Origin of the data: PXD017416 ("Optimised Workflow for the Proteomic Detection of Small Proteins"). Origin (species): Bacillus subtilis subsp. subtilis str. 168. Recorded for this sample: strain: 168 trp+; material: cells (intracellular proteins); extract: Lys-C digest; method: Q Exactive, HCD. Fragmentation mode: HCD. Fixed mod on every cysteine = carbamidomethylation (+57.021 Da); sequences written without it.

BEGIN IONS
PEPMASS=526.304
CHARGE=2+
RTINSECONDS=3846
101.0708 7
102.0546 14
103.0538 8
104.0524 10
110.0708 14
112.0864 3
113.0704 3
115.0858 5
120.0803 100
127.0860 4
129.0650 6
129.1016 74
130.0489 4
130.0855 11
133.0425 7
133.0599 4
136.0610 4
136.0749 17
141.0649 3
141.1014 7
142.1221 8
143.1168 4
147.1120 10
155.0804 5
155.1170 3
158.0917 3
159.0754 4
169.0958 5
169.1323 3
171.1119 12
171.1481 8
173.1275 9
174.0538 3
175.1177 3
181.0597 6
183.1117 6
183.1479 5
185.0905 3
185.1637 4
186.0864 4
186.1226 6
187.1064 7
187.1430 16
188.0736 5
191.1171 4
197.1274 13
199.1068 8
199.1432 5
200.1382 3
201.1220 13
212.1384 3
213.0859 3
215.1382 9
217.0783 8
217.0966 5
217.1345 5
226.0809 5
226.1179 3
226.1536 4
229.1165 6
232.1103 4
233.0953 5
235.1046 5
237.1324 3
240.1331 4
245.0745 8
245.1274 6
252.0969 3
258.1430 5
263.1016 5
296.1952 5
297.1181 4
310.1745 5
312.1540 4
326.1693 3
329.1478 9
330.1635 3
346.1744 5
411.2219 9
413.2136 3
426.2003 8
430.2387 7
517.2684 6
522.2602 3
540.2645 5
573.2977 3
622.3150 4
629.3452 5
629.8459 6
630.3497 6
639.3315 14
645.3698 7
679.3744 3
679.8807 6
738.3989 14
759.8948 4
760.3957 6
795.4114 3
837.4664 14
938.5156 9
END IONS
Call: ITVVVETYK
Estimated confidence: 99%
Close rivals: none
Modified residues: none
Chemical formula: C49H82N10O15
Calculated monoisotopic mass: 1050.5961 Da
Matched intensity: 32%
Backbone bonds with an ion: 8 of 8
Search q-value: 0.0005
Protein match: Small ribosomal subunit protein uS17 (rpsQ, P12874)
Organism: Bacillus subtilis
Precursor neutral mass: 1050.593 Da
Cleavage: one end was not made by the enzyme
Order not fixed by the main ion series: none
Matched peaks:
- 129.1016: y1-H2O
- 136.0749: immonium Y
- 187.1430: a2
- 837.4664: y7
- 639.3315: y5
- 102.0546: immonium E
- 738.3989: y6
- 197.1274: b2-H2O
- 130.0855: y1-NH3
- 147.1120: y1
- 411.2219: y3
- 215.1382: b2
- 938.5156: y8
- 540.2645: y4
- 310.1745: y2
- 296.1952: b3-H2O
- 312.1540: int(VET-H2O)
- 330.1635: int(VET)